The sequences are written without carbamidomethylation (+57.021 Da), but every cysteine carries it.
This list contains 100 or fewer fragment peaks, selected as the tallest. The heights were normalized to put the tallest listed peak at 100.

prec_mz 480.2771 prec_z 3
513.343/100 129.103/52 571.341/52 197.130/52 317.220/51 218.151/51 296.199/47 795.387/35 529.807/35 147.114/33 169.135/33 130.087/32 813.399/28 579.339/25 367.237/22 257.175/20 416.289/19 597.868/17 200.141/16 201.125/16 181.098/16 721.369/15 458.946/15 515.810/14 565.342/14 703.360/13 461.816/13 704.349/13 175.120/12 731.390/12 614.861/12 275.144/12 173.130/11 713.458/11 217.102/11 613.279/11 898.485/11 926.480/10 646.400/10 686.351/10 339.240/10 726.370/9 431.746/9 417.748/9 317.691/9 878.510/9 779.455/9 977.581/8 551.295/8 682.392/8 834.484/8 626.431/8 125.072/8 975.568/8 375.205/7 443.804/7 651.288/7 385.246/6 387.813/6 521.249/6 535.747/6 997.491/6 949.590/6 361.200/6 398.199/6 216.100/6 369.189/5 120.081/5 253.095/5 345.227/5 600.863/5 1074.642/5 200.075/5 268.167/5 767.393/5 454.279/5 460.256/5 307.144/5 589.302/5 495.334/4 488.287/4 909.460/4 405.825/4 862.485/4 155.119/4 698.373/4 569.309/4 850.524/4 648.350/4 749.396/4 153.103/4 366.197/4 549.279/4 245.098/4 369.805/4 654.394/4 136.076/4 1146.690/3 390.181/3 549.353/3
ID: M[Oxidation]PPRDLSLPVVAK - 0.99
Mods: oxidation on M1
Calculated mass: 1437.8014 Da
Matched intensity: 53%
Bond coverage: 10 of 12
Neutral mass: 1437.809 Da
Fragment assignments:
| m/z | ion |
|---|---|
| 129.103 | y1-H2O |
| 130.087 | y1-NH3 |
| 147.114 | y1 |
| 181.098 | b2-CH4SO |
| 200.141 | y2-H2O |
| 201.125 | y2-NH3 |
| 217.102 | a2 |
| 218.151 | y2 |
| 245.098 | b2 |
| 257.175 | y5^2 |
| 296.199 | internal-PVV |
| 307.144 | b5^2 |
| 317.220 | y3 |
| 367.237 | internal-PVVA |
| 369.189 | internal-PRD |
| 398.199 | b7-H2O^2 |
| 416.289 | y4 |
| 458.946 | precursor-CH4SO^3 |
| 513.343 | y5 |
| 549.279 | b5-CH4SO |
| 569.309 | internal-PRDLS |
| 597.868 | y11^2 |
| 613.279 | b5 |
| 626.431 | y6 |
| 646.400 | y12^2 |
| 682.392 | internal-PRDLSL |
| 698.373 | a6 |
| 713.458 | y7 |
| 726.370 | b6 |
| 749.396 | b7-CH4SO |
| 795.387 | b7-H2O |
| 813.399 | b7 |
| 862.485 | b8-CH4SO |
| 898.485 | a8 |
| 909.460 | b8-NH3 |
| 926.480 | b8 |

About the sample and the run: Origin (species): Homo sapiens. The proteins underwent trypsin digestion. The technique used to fragment the peptides was HCD.